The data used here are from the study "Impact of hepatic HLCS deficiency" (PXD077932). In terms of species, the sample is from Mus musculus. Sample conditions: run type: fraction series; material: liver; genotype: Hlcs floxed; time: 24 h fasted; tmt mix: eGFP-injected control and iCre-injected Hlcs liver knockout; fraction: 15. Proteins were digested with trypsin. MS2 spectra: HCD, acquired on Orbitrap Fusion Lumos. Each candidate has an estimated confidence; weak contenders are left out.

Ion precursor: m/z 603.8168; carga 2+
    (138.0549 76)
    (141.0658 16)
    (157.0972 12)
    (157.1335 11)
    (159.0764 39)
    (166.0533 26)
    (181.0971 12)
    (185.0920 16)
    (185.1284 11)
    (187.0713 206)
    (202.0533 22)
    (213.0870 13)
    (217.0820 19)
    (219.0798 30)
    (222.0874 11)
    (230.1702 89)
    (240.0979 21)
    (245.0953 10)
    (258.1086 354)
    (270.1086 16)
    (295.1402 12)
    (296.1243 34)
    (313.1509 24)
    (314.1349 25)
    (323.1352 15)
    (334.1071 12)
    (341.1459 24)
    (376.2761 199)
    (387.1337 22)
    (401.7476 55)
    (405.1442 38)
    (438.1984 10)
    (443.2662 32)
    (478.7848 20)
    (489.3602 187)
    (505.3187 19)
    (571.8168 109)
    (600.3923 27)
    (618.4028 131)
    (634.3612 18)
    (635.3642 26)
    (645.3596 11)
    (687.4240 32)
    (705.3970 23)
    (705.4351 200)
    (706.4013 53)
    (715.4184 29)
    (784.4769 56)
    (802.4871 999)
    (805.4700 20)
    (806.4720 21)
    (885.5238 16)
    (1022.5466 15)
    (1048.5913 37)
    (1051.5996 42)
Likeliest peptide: GEAM[Oxidation]PSELK[TMT6plex]
P(correct): 99%
Modifications: oxidation on M4 and a TMT 6/10/11-plex tag on K9
Calculated mass: 1205.6165 Da
Error: +2.1 ppm
Share of listed intensity explained: 82%
Backbone bonds with an ion: 7 of 8
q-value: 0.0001
Taxon: Mus musculus
Order not fixed by the main ion series: G1-E2
Explained peaks:
* 802.4871 = y5
* 258.1086 = b3
* 187.0713 = b2
* 705.4351 = y4
* 376.2761 = y1
* 489.3602 = y2
* 618.4028 = y3
* 571.8168 = p-CH4SO²⁺
* 230.1702 = tag ion
* 784.4769 = y5-H2O
* 401.7476 = y5²⁺
* 159.0764 = a2
* 405.1442 = b4
* 296.1243 = int PSE-H2O
* 687.4240 = y4-H2O
* 219.0798 = int AM[Oxidation]
* 600.3923 = y3-H2O
* 314.1349 = int PSE
* 341.1459 = b4-CH4SO
* 387.1337 = b4-H2O
* 240.0979 = b3-H2O
* 217.0820 = int SE
* 885.5238 = y6-CH4SO
* 185.0920 = int PS
* 157.0972 = int PS-CO
* 438.1984 = b5-CH4SO
* 245.0953 = int M[Oxidation]P